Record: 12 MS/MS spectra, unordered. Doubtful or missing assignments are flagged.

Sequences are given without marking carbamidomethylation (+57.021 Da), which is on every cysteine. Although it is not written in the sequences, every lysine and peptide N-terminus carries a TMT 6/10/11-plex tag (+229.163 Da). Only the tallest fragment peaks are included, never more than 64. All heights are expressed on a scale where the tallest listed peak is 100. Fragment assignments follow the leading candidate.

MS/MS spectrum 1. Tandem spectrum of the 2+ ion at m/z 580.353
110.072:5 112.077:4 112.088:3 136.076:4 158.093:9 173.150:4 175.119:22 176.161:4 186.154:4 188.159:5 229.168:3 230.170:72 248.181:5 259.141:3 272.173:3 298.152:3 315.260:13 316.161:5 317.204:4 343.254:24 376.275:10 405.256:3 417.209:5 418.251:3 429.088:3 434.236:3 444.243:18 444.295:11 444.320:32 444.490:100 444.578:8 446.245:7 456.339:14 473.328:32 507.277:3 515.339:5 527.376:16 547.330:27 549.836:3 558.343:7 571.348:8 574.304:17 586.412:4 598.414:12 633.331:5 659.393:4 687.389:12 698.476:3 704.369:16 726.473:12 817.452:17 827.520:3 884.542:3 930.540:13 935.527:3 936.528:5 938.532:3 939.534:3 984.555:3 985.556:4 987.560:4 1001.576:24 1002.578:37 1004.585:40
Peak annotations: 112.088 = immonium R-NH3, 158.093 = y1-NH3, 175.119 = y1, 230.170 = cleaved tag, 259.141 = y2-NH3, 315.260 = a1, 316.161 = y3-NH3, 343.254 = b1, 417.209 = y4-NH3, 434.236 = y4, 456.339 = b2, 527.376 = b3, 571.348 = prec-H2O²⁺, 598.414 = b4, 633.331 = y6, 698.476 = a5, 704.369 = y7, 726.473 = b5, 817.452 = y8, 827.520 = b6, 884.542 = b7
Sequences that fit:
1. LIAAQTGTR 99%

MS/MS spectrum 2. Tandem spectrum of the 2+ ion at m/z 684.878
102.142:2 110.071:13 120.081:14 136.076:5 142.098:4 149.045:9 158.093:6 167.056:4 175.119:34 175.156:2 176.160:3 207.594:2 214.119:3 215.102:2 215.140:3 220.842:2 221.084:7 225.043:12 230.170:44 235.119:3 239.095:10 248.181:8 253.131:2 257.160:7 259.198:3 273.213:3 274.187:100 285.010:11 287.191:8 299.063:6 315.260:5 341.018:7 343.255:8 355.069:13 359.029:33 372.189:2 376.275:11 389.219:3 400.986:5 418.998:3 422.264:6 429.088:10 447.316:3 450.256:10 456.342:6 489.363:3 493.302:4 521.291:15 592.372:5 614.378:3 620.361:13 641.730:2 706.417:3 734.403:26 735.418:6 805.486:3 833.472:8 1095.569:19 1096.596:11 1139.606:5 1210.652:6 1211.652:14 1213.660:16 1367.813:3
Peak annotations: 120.081 = immonium F, 136.076 = immonium Y, 158.093 = y1-NH3, 175.119 = y1, 214.119 = internal-VN, 215.102 = internal-DV, 230.170 = cleaved tag, 257.160 = y2-NH3, 259.198 = a1, 274.187 = y2, 287.191 = b1, 372.189 = y3-NH3, 389.219 = y3, 422.264 = a2, 450.256 = b2, 493.302 = a3, 521.291 = b3, 620.361 = b4, 734.403 = b5, 833.472 = b6, 1095.569 = b8
Sequences that fit:
1. GYAVNVFDVR 99%

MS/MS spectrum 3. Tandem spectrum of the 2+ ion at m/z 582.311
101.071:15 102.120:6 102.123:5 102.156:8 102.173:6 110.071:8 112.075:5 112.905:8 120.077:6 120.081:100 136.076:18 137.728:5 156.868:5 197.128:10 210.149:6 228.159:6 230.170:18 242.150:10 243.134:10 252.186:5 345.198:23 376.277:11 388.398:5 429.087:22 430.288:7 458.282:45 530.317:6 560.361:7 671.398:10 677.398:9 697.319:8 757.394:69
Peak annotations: 101.071 = immonium Q, 120.081 = immonium F, 230.170 = cleaved tag, 242.150 = y2-H2O, 243.134 = y2-NH3, 345.198 = b1, 430.288 = a2, 458.282 = b2, 757.394 = b5
Sequences that fit:
1. DIPSDFQL 80%

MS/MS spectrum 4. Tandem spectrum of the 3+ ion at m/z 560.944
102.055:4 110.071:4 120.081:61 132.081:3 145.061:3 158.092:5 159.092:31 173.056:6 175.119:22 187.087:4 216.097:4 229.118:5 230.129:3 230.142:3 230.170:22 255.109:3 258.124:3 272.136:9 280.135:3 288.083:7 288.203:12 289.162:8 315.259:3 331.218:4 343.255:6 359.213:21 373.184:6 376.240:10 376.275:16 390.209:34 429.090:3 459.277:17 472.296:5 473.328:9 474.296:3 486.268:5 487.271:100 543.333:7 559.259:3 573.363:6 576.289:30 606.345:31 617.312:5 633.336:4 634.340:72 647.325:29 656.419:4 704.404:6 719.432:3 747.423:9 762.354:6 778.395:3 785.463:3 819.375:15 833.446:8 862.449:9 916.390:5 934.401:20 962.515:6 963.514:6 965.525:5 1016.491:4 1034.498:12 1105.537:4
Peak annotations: 102.055 = immonium E, 120.081 = immonium F, 145.061 = internal-DG-CO, 158.092 = y1-NH3, 159.092 = immonium W, 173.056 = internal-DG, 175.119 = y1, 216.097 = internal-TN, 229.118 = internal-LD, 230.129 = internal-AW-CO, 230.170 = cleaved tag, 258.124 = internal-AW, 272.136 = y2-NH3, 280.135 = y4-NH3²⁺, 288.083 = internal-DGD, 289.162 = y2, 331.218 = a1, 359.213 = b1, 373.184 = y3-NH3, 390.209 = y3, 459.277 = a2, 487.271 = b2, 559.259 = y4-NH3, 576.289 = y4, 606.345 = a3, 617.312 = b3-NH3, 634.340 = b3, 647.325 = y5, 719.432 = a4, 747.423 = b4, 762.354 = y6, 819.375 = y7, 862.449 = b5, 916.390 = y8-H2O, 934.401 = y8, 1016.491 = b7-H2O, 1034.498 = b7, 1105.537 = b8
Sequences that fit:
1. EQFLDGDAWTNR 99%

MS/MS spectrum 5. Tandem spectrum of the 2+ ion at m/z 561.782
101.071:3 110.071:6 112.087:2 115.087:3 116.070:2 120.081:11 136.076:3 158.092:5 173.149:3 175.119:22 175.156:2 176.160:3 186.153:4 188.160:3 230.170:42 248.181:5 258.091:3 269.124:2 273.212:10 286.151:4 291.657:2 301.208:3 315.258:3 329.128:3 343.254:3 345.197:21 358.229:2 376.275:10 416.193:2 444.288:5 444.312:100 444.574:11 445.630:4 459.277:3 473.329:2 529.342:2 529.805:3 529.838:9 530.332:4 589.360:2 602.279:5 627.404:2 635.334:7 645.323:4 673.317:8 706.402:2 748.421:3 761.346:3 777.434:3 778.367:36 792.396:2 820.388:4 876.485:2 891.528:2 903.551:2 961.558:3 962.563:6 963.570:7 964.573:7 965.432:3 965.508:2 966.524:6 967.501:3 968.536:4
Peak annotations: 101.071 = immonium Q, 112.087 = immonium R-NH3, 120.081 = immonium F, 158.092 = y1-NH3, 175.119 = y1, 230.170 = cleaved tag, 286.151 = y2-NH3, 329.128 = internal-PCA, 345.197 = b1, 602.279 = b3, 645.323 = a4, 673.317 = b4, 761.346 = y6-NH3, 778.367 = y6, 792.396 = a5, 820.388 = b5
Sequences that fit:
1. DPCAFQR 95%

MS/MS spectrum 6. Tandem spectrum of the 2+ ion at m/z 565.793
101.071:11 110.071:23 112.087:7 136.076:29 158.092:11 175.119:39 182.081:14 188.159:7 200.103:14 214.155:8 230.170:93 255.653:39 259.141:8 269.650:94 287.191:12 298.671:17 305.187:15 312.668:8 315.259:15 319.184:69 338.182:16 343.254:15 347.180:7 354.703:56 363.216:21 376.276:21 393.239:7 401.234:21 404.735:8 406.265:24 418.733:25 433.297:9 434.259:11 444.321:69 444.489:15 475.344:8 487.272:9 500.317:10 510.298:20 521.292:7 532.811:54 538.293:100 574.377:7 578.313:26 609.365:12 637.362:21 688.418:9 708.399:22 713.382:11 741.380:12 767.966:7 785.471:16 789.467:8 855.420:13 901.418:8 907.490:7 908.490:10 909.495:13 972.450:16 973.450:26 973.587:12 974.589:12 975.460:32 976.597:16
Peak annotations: 112.087 = immonium R-NH3, 136.076 = immonium Y, 158.092 = y1-NH3, 175.119 = y1, 230.170 = cleaved tag, 259.141 = y2-NH3, 287.191 = b1, 406.265 = a2, 434.259 = b2, 521.292 = b3, 578.313 = b4, 713.382 = a5, 741.380 = b5, 855.420 = b6
Sequences that fit:
1. GFSGYNTR 90%

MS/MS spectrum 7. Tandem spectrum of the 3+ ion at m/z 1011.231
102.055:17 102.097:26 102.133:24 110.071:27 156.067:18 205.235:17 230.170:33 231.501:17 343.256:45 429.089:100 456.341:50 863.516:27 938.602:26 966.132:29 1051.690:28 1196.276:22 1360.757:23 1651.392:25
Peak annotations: 102.055 = immonium E, 110.071 = immonium H, 343.256 = b1, 456.341 = b2, 863.516 = y6, 938.602 = b7, 1051.690 = b8
Sequences that fit:
1. LLPQGTVIFEDISIEHFEGTVTK 60%

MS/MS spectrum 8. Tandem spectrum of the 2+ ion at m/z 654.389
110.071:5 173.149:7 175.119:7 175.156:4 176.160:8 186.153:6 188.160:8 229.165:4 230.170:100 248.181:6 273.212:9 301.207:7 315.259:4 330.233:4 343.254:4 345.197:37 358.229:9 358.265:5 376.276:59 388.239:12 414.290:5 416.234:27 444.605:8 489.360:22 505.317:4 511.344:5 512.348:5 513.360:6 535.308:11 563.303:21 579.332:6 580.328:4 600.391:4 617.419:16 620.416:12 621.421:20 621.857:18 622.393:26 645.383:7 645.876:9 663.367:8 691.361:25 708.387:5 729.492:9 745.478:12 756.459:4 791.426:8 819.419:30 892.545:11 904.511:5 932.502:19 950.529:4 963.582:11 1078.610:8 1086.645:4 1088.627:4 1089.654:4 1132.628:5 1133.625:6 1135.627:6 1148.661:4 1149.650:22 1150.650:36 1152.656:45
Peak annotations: 230.170 = cleaved tag, 345.197 = b1, 358.265 = y1-H2O, 376.276 = y1, 388.239 = a2, 416.234 = b2, 489.360 = y2, 535.308 = a3, 563.303 = b3, 600.391 = y3-NH3, 617.419 = y3, 645.383 = prec-H2O²⁺, 645.876 = prec-NH3²⁺, 663.367 = a4, 691.361 = b4, 745.478 = y4, 791.426 = a5, 819.419 = b5, 892.545 = y5, 904.511 = a6, 932.502 = b6, 963.582 = y6
Sequences that fit:
1. DAFQQIK 99%

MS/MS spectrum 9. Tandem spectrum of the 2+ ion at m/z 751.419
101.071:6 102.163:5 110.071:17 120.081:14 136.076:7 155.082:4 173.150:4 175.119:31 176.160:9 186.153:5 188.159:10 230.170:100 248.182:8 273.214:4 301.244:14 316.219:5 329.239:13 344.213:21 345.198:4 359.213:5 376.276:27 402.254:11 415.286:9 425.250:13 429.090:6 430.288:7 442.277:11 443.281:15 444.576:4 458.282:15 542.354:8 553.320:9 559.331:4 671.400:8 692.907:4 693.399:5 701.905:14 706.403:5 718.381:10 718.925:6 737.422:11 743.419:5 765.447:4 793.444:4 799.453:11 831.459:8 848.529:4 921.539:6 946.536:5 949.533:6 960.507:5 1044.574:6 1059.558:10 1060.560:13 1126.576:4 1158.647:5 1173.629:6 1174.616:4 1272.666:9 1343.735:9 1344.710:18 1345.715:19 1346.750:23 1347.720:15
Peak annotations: 101.071 = immonium Q, 120.081 = immonium F, 175.119 = y1, 230.170 = cleaved tag, 316.219 = a1, 344.213 = b1, 415.286 = a2, 425.250 = y4-NH3, 442.277 = y4, 443.281 = b2, 542.354 = b3, 671.400 = b4, 799.453 = b5, 831.459 = y7, 946.536 = b6, 960.507 = y8, 1059.558 = y9, 1060.560 = b7, 1158.647 = y10
Sequences that fit:
1. NVVEQFNPGLR 99%

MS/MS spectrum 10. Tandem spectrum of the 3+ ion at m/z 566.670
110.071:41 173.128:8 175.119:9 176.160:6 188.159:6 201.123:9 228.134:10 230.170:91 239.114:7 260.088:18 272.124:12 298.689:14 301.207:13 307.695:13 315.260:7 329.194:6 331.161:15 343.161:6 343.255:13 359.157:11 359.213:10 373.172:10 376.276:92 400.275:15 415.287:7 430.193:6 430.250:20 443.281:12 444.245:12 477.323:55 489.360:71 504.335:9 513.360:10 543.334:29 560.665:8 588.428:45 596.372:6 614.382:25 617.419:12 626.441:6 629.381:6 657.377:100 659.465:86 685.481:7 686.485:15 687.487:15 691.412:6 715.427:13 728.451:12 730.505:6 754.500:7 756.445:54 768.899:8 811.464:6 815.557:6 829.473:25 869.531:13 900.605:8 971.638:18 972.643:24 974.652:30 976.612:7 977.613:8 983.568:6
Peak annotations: 110.071 = immonium H, 228.134 = internal-LN, 230.170 = cleaved tag, 239.114 = internal-TH, 298.689 = y3-H2O²⁺, 307.695 = y3²⁺, 359.213 = b1, 376.276 = y1, 430.250 = b2, 477.323 = y2, 543.334 = b3, 560.665 = prec-H2O³⁺, 596.372 = y3-H2O, 614.382 = y3, 629.381 = a4, 657.377 = b4, 715.427 = y4, 728.451 = a5, 756.445 = b5, 811.464 = y5-H2O, 829.473 = y5, 869.531 = b6, 983.568 = b7
Sequences that fit:
1. EALNVINTHTK 99%

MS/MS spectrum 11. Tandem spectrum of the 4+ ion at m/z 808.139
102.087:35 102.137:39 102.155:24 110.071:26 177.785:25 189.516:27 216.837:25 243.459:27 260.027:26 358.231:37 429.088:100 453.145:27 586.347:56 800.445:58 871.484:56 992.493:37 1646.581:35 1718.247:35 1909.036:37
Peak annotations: 358.231 = b1, 586.347 = b3, 800.445 = b5, 871.484 = b6
Sequences that fit:
1. QVEVDAQQCMLEILDTAGTEQFTAM(ox)R 40%
2. QVEVDAQQCM(ox)LEILDTAGTEQFTAMR 20%

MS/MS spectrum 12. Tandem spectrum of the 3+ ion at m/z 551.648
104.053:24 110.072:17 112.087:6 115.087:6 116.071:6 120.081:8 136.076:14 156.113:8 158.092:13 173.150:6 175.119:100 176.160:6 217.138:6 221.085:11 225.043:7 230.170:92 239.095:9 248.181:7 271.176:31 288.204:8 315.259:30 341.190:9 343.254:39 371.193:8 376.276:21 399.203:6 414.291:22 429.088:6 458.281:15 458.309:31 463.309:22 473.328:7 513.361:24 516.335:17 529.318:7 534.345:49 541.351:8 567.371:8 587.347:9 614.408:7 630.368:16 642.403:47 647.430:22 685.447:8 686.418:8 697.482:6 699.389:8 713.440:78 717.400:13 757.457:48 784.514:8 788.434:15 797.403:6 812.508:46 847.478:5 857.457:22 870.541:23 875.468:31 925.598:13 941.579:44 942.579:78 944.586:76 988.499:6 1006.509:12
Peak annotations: 104.053 = immonium M, 230.170 = cleaved tag, 315.259 = a1, 343.254 = b1, 376.276 = y1, 458.281 = b2, 463.309 = y2, 516.335 = y3-H2O, 529.318 = b3, 534.345 = y3, 630.368 = b4, 647.430 = y4, 699.389 = b5-H2O, 717.400 = b5, 788.434 = b6, 847.478 = a7, 857.457 = b7-H2O, 875.468 = b7, 988.499 = b8-H2O, 1006.509 = b8
Sequences that fit:
1. IDATSASMLASK 99%

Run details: Sample origin: Rattus norvegicus. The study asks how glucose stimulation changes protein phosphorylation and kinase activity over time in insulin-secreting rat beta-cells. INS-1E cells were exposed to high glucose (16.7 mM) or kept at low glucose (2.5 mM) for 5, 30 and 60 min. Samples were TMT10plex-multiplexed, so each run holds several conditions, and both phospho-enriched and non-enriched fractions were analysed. Protease used: trypsin. The mass spectrometer used for acquisition was LTQ Orbitrap Elite.